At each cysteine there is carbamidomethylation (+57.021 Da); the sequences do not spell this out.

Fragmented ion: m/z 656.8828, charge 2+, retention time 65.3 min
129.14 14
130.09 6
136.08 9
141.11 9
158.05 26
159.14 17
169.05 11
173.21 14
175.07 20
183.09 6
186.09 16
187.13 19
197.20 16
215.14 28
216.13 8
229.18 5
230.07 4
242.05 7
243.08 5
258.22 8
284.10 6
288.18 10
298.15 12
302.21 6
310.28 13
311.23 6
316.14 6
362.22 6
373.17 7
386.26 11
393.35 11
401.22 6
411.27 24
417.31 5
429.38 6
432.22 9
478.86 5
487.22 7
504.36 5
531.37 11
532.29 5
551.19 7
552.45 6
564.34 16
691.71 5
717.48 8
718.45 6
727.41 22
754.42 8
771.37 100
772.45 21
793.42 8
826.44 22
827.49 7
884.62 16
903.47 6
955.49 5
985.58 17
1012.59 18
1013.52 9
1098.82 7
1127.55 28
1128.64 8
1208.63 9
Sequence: ITLTLPAVQNSR
Probability correct: 0.99
Modified residues: none | Elemental formula: C57H101N17O18 | Intensity explained: 44% | Bond coverage: 6 of 11 | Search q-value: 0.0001 | Source protein: 6-phosphogluconolactonase (pgl, A0QWX6) | Measured neutral mass: 1311.751 Da
Peak identities:
| m/z | ion |
|---|---|
| 158.05 | y1-17 |
| 175.07 | y1 |
| 187.13 | a2 |
| 197.20 | b2-18 |
| 215.14 | b2 |
| 310.28 | b3-18 |
| 386.26 | y7^2 |
| 401.22 | a4 |
| 411.27 | b4-18 |
| 429.38 | b4 |
| 487.22 | y4-17 |
| 504.36 | y4 |
| 754.42 | y7-17 |
| 771.37 | y7 |
| 772.45 | y7 isotope |
| 884.62 | y8 |
| 985.58 | y9 |

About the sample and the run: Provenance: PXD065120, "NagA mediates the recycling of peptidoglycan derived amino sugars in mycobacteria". The sample was sourced from Mycolicibacterium smegmatis. The sample: material: whole cells; medium: Middlebrook 7H9; time: mid-exponential phase (OD600 0.8); genotype: nagA deletion mutant. The protein sample was treated with trypsin for digestion. Analysis was carried out on Orbitrap Fusion. Fragment m/z values are accurate only to about 0.5.